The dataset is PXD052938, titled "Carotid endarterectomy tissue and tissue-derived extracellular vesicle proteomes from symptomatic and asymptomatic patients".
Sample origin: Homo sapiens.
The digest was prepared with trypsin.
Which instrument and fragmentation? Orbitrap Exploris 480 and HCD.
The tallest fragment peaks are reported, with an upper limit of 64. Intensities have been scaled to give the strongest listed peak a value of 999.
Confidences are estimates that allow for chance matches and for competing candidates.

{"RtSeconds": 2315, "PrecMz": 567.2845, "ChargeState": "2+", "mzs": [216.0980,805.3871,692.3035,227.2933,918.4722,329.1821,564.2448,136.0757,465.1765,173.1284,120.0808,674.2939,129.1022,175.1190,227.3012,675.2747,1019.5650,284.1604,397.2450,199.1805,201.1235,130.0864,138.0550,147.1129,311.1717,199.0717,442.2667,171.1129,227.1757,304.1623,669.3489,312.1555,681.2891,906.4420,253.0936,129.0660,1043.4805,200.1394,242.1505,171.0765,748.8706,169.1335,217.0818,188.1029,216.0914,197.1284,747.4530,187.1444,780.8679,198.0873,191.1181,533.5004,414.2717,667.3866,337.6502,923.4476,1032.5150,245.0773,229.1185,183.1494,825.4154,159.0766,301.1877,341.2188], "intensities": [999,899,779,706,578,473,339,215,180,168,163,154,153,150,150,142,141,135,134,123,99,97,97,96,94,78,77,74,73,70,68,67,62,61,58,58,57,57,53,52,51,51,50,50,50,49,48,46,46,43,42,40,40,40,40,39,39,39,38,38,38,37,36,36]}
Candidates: no peptide assigned
Precursor neutral mass: 1132.554 Da